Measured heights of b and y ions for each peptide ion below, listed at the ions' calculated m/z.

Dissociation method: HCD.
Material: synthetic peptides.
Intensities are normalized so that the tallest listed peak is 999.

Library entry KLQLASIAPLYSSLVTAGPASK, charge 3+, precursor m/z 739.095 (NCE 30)
147.1128 : 53 "y1", 234.1448 : 56 "y2", 242.1863 : 44 "b2", 402.2347 : 232 "y4", 459.2562 : 556 "y5", 483.3289 : 54 "b4", 518.3317 : 72 "b10++", 530.2933 : 395 "y6"
599.8633 : 35 "b11++", 631.3409 : 915 "y7", 686.8954 : 63 "b13++", 730.4094 : 999 "y8", 731.4010 : 369 "y15++", 754.4822 : 166 "b7", 825.5193 : 87 "b8", 843.4935 : 264 "y9"
843.4955 : 264 "b16++", 930.5255 : 271 "y10", 1017.5575 : 290 "y11", 1180.6208 : 103 "y12", 1198.7194 : 40 "b11", 1372.7834 : 61 "b13"

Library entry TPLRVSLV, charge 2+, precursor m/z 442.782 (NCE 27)
118.0863 : 353 "y1", 199.1077 : 99 "b2", 231.1703 : 135 "y2", 234.6501 : 4 "b4++", 284.1843 : 16 "b5++", 312.1918 : 20 "b3", 318.2024 : 16 "y3", 327.7003 : 247 "b6++"
384.2423 : 125 "b7++", 392.2580 : 999 "y7++", 417.2708 : 10 "y4", 468.2929 : 73 "b4", 567.3613 : 71 "b5", 573.3719 : 118 "y5", 654.3933 : 426 "b6", 686.4559 : 453 "y6"
767.4774 : 543 "b7", 783.5087 : 290 "y7"

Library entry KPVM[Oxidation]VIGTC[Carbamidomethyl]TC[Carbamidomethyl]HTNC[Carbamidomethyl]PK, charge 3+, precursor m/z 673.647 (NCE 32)
147.1128 : 133 "y1", 226.1550 : 581 "b2", 244.1656 : 999 "y2", 325.2234 : 147 "b3", 378.6765 : 269 "y6++", 518.2391 : 222 "y4", 589.2310 : 202 "y9++", 619.2868 : 928 "y5"
724.8076 : 698 "y12++", 756.3458 : 765 "y6", 774.3418 : 250 "y13++", 808.3731 : 199 "b14++", 847.8595 : 534 "y14++", 916.3764 : 456 "y7", 945.9201 : 440 "y16++", 1017.4241 : 526 "y8"
1335.5238 : 664 "y11", 1448.6079 : 170 "y12"

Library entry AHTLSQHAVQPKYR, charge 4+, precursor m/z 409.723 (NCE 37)
175.1190 : 276 "y1", 209.1033 : 839 "b2", 282.1686 : 102 "y4++", 310.1510 : 147 "b3", 333.5225 : 82 "y8+++", 338.1823 : 556 "y2", 388.1959 : 190 "b7++", 405.2194 : 45 "y10+++"
423.2350 : 26 "b4", 423.7145 : 62 "b8++", 431.2507 : 70 "y7++", 466.2773 : 220 "y3", 473.2487 : 11 "b9++", 499.7802 : 176 "y8++", 510.2671 : 31 "b5", 537.2780 : 34 "b10++"
563.3300 : 999 "y4", 607.3254 : 40 "y10++", 638.3256 : 90 "b6", 663.8675 : 10 "y11++", 691.3886 : 230 "y5", 790.4570 : 327 "y6", 861.4941 : 370 "y7", 998.5530 : 70 "y8"

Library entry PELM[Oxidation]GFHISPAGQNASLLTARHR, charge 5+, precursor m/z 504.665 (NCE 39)
175.1190 : 999 "y1", 227.1026 : 281 "b2", 312.1779 : 150 "y2", 340.1867 : 66 "b3", 377.2275 : 203 "y6++", 414.6891 : 329 "b7++", 433.7696 : 192 "y7++", 471.2311 : 148 "b8++"
477.2856 : 678 "y8++", 512.8041 : 234 "y9++", 514.7471 : 508 "b9++", 563.2735 : 92 "b10++", 569.8256 : 334 "y10++", 627.3028 : 128 "b12++", 640.3638 : 115 "y5", 678.3644 : 91 "y19+++"
828.3709 : 140 "b7"

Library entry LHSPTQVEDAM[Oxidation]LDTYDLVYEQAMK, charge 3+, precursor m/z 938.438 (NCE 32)
147.1128 : 180 "y1", 251.1503 : 570 "b2", 278.1533 : 175 "y2", 338.1823 : 230 "b3", 349.1904 : 359 "y3", 477.2490 : 306 "y4", 504.2433 : 332 "b9++", 539.7618 : 157 "b10++"
606.2916 : 278 "y5", 664.3413 : 271 "b6", 763.4097 : 424 "b7", 769.3549 : 999 "y6", 868.4233 : 700 "y7", 981.5074 : 324 "y8", 1007.4792 : 305 "b9", 1078.5164 : 473 "b10"
1096.5343 : 587 "y9", 1225.5518 : 448 "b11", 1259.5977 : 489 "y10", 1360.6454 : 265 "y11", 1453.6627 : 129 "b13", 1475.6722 : 197 "y12", 1588.7563 : 155 "y13"